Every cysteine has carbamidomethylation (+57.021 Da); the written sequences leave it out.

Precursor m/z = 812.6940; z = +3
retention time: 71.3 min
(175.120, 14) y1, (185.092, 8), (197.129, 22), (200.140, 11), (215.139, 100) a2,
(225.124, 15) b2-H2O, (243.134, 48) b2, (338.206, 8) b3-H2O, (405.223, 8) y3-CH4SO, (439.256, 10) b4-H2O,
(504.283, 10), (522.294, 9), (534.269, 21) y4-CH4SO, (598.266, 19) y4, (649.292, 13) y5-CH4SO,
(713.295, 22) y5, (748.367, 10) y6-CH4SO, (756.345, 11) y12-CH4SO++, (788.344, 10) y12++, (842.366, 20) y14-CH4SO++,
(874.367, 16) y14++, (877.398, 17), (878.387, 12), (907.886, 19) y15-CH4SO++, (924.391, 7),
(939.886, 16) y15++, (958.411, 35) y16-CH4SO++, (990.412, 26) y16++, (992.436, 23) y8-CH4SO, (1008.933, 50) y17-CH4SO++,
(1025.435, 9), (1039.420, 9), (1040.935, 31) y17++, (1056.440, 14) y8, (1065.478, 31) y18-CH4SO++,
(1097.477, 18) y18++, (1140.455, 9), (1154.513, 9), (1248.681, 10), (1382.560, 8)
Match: ELLTTMGDRFTDDEVDEM(+15.99)FR
Conf.: 0.99
Formula: C102H158N26O39S2; Calculated monoisotopic mass: 2435.0621 Da; Mass error: -0.8 ppm; Explained intensity: 80%; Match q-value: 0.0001; From protein: EF-hand domain-containing protein (DPMN_084397, A0A9D3YE82); Residues whose order the peaks leave open: E1-L2, G7-D8, R9-D12, D13-V15, E17-F19

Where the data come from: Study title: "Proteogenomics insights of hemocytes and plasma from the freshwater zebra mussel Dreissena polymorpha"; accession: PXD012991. Sample species: Dreissena polymorpha. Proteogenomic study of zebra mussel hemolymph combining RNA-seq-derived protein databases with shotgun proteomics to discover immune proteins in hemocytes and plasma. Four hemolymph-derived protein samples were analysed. The proteins underwent trypsin digestion. Source instrument: Q Exactive.